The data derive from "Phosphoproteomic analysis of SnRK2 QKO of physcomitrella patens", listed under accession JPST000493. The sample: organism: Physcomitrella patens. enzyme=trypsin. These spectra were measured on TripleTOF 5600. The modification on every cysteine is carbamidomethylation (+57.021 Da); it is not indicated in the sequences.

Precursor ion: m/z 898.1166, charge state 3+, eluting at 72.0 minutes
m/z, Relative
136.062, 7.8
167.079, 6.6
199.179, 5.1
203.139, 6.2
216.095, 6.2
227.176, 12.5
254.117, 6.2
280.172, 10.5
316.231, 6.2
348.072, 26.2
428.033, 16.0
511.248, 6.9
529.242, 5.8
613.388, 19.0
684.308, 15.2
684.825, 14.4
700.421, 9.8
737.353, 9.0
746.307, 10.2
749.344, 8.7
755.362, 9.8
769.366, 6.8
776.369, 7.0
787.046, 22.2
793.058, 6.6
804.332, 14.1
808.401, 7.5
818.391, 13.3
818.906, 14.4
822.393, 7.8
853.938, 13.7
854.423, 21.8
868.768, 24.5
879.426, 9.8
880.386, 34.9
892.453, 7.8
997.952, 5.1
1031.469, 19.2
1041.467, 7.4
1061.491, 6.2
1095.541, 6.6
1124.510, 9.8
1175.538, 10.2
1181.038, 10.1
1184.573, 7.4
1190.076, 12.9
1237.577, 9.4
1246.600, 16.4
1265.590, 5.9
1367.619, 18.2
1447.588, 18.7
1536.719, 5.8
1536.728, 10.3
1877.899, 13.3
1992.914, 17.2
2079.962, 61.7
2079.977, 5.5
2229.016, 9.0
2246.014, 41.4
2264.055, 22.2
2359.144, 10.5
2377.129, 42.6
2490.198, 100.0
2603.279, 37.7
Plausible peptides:
- SQALEAHAASFASHQVAGNDSPSLLIA [very high, 99%]
Chemical formula: C116H182N34O40
Theoretical neutral mass: 2691.3253 Da
Intensity explained: 51%
Cleavages seen: 14 of 26
Measured neutral mass: 2691.328 Da
Order not shown by the fragments: S1-Q2, A3-H7, S10-A12, S13-Q15, A17-N19, P22-S23
Ions assigned: 199.179 int LL-CO, 203.139 y2, 216.095 b2, 227.176 int LL, 511.248 b5-H2O, 613.388 y6, 700.421 y7, 737.353 b7, 808.401 b8, 818.391 b16 2+, 879.426 b9, 892.453 precursor-NH3 3+, 1031.469 b21-H2O 2+, 1095.541 b11-H2O, 1184.573 b12, 1536.719 b15, 1877.899 b19, 1992.914 b20, 2079.962 b21, 2246.014 b23-H2O, 2264.055 b23, 2359.144 b24-H2O, 2377.129 b24, 2490.198 b25, 2603.279 b26